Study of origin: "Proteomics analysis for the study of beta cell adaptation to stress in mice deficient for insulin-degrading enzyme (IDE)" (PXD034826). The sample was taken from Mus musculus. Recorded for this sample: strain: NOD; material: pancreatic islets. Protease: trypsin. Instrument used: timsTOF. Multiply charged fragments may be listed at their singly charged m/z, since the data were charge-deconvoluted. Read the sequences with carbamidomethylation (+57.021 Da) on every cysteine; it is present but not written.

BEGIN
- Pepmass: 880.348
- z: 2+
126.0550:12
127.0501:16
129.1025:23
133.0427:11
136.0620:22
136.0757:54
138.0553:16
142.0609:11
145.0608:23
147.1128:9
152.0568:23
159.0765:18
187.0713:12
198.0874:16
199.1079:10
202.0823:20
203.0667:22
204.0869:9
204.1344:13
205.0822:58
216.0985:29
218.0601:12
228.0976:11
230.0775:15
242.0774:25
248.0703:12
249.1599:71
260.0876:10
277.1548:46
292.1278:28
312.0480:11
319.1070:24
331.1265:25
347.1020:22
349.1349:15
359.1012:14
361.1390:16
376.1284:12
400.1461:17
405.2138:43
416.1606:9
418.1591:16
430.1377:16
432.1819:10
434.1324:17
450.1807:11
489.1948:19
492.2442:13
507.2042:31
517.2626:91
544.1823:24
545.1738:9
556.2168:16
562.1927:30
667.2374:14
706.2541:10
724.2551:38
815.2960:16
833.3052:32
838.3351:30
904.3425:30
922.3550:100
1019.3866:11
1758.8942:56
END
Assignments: internal GS-H2O (127.05) | imm C(cam) (133.04) | imm Y (136.08) | internal GS (145.06) | internal TG (159.08) | y2-H2O (187.07) | internal QS-H2O (198.09) | internal PT (199.11) | internal SD (203.07) | y2 (205.08) | internal QS (216.10) | internal GC (218.06) | internal GSD-H2O (242.08) | internal SC (248.07) | a2 (249.16) | internal GSD (260.09) | b2 (277.15) | internal YQ (292.13) | internal SCA (319.11) | y4-H2O (331.13) | internal CAD (347.10) | y4 (349.13) | internal QSC (376.13) | b3 (405.21) | internal PTGC (416.16) | internal SCAD (434.13) | y5 (450.18) | y6-H2O (489.19) | b4 (492.24) | y6 (507.20) | y7 (667.24) | y8 (724.26) | b7 (838.34) | y10-H2O (904.34) | y10 (922.36)
Sequence: LYQSCADPTGCGTGSDA 0.99
Mods: only the fixed ones | Matched intensity: 62% | Bond coverage: 10 of 16 | Protein match: Dipeptidyl peptidase 2 (Dpp7, Q9ET22) | Residues: 338-354 | Cleavage: one end was not made by the enzyme